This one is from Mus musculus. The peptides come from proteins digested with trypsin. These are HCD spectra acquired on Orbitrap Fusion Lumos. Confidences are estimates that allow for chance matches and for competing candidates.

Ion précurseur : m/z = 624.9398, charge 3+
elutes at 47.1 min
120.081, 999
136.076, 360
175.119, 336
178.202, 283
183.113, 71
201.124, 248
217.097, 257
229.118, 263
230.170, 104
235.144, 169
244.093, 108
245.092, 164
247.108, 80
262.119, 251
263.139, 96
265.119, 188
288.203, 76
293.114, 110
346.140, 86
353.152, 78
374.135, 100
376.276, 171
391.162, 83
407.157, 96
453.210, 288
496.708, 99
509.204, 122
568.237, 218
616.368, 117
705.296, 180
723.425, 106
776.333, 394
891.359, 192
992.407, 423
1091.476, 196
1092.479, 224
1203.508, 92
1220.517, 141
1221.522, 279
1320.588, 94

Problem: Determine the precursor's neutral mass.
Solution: It is 1871.798 Da, since (m/z − 1.00728) × 3 gives that value.

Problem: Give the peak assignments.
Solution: 175.12: y1 +R, 453.21: y3 +YD, 568.24: y4 +D, 705.30: y5 +H, 353.15: y5²⁺, 776.33: y6 +A, 891.36: y7 +D, 992.41: y8 +T, 496.71: y8²⁺, 1091.48: y9 +V, 1220.52: y10 +E, 262.12: b2 +FN, 391.16: b3 +E, 245.09: b2-NH3, 374.14: b3-NH3, 183.11: int. VT-H2O, 201.12: int. VT, 229.12: int. VE, 235.14: int. YV-CO, 244.09: int. NE, 263.14: int. YV, 265.12: int. EY-CO, 293.11: int. EY, 407.16: int. NEY, 120.08: imm. F, 136.08: imm. Y, 1092.48: y9+i

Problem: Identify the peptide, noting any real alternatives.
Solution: FNEYVEVTDAHDYDR (almost certain)

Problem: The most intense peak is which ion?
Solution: mz=120.081; ion=imm. F; description=the immonium ion of phenylalanine